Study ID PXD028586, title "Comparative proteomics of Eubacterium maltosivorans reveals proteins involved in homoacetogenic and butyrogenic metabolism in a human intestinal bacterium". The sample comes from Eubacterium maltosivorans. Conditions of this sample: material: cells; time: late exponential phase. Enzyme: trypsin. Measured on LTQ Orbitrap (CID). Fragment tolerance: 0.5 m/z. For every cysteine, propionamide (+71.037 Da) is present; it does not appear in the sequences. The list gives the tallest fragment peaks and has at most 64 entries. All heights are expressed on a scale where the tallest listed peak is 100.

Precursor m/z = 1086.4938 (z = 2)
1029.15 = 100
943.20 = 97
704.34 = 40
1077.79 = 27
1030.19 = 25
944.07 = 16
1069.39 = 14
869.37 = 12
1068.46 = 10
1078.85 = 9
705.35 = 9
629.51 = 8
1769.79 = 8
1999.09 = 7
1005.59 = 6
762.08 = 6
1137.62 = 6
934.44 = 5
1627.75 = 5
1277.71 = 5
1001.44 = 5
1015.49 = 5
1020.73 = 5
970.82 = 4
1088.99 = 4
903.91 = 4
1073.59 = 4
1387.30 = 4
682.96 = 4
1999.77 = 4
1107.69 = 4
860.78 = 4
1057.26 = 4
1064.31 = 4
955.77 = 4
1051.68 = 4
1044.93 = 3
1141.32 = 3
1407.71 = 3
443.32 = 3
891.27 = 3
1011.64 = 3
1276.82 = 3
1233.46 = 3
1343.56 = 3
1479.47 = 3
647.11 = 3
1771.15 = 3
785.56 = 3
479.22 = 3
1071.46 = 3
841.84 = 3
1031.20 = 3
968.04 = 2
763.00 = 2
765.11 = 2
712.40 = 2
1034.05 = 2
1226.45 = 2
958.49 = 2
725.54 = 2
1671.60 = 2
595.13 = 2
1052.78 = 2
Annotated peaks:
  1029.15 y18++
  943.20 y16++
  704.34 y11++
  1077.79 prec-H2O++
  869.37 y15++ or y7-NH3
  629.51 y5
  1769.79 b16
  762.08 y12++
  1277.71 y10-NH3
  1999.77 y17
  1407.71 y11
  785.56 y6
  765.11 b8
First choice: DGDFGASDLMNYTRPEVER
Estimated confidence: 99%
Modified residues: none | Theoretical neutral mass: 2170.9589 Da | Share of listed intensity explained: 57% | Precursor neutral mass: 2170.973 Da